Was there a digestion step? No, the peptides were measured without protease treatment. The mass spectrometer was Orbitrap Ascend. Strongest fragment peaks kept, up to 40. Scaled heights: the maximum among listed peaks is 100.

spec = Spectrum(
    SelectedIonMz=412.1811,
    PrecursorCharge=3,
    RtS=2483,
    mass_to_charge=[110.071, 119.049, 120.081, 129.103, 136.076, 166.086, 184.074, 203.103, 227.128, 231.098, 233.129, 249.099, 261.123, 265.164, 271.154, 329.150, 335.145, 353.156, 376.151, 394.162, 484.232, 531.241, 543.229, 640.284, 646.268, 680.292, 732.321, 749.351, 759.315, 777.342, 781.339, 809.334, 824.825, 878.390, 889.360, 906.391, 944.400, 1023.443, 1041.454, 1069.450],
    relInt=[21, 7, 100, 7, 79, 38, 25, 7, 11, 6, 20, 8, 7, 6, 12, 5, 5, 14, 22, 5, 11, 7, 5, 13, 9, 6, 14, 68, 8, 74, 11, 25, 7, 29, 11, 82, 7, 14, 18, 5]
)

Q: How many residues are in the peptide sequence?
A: 9 residues long.

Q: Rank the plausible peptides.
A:
  PYNHQHEYF	0.99

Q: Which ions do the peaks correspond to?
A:
110.071 → H immonium
120.081 → F immonium
136.076 → Y immonium
166.086 → y1+
233.129 → a2+
261.123 → b2+
329.150 → y2+
353.156 → y5-H2O++
543.229 → int(YNHQ)
640.284 → b5+
749.351 → a6+
777.342 → b6+
878.390 → a7+
889.360 → b7-NH3+
906.391 → b7+
1041.454 → a8+
1069.450 → b8+

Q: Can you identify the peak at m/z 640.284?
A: Assignment for m/z 640.284: b5+, i.e. the first 5 residues (PYNHQ), charge 1+.

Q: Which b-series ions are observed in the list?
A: b2, b5, b6, b7 and b8.